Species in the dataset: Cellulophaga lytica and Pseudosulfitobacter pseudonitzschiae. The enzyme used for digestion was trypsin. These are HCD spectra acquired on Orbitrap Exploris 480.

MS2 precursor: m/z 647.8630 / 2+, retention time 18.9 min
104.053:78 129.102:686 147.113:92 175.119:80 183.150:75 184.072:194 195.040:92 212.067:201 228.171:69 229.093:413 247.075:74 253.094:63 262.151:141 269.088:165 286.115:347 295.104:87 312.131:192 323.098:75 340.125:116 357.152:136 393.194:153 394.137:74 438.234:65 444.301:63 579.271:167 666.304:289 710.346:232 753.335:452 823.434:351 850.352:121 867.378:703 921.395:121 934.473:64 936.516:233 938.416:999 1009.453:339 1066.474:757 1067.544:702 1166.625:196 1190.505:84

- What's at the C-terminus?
  Lysine, written K.

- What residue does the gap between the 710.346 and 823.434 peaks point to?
  Difference 113.088, in line with leucine or isoleucine (L/I) (residue mass 113.084).

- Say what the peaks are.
  y1 +K: 147.113
y4 +GYA: 438.234
y7 +SNA: 710.346
y8 +I: 823.434
y9 +I: 936.516
y11 +VM: 1166.625
b2 +KV: 228.171
y1-H2O: 129.102
immonium M: 104.053

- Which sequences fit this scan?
  KVMIISNAGYAK
Assignment confidence: confident
Also possible: none
Probable second peptide in the scan: NNGAANSSWMSR (2+), giving y1 175.119, b2 229.093, y2 262.151, b3 286.115, b4 357.152, y3 393.194, y4 579.271, y5 666.304, y6 753.335, y7 867.378, y8 938.416, y9 1009.453, y10 1066.474